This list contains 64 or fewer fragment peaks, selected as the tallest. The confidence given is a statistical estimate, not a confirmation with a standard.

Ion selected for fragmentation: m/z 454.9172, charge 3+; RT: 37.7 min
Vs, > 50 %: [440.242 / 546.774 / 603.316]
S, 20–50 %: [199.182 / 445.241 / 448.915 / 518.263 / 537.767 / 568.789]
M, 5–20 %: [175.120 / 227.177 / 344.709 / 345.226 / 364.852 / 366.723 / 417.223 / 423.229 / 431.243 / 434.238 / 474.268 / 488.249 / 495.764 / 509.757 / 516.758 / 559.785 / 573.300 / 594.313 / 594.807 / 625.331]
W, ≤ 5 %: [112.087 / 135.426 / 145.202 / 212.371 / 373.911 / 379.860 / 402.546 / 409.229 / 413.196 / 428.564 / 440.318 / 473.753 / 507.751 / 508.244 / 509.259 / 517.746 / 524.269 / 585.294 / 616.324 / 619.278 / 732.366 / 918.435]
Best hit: LITPIAIEEGLR, carrying a calcium ion in place of two protons (+37.947 Da) at an undetermined site - fairly high, 90%
Measured neutral mass: 1361.730 Da
Peaks accounted for: 112.087 (immonium R-NH3); 175.120 (y1); 199.182 (a2); 227.177 (b2); 345.226 (y3); 413.196 (y7++); 417.223 (y11+++); 448.915 (parent-H2O+++); 474.268 (y4); 509.259 (y9-H2O++); 509.757 (y9-H2O++ M+1); 518.263 (y9++); 559.785 (y10-H2O++); 568.789 (y10++); 616.324 (y11-H2O++); 625.331 (y11++)

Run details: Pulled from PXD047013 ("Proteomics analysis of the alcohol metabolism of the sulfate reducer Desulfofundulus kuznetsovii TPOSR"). Sample species: Desulfofundulus sp. TPOSR. Recorded for this sample: strain: TPOSR (DSM 110707); genome: GCF_011393055.1; material: cells; treatment: lactate (20 mM) as electron donor; time: mid-exponential phase. Peptides were generated by digestion with trypsin. Spectra were recorded on Orbitrap Exploris 480 using HCD fragmentation.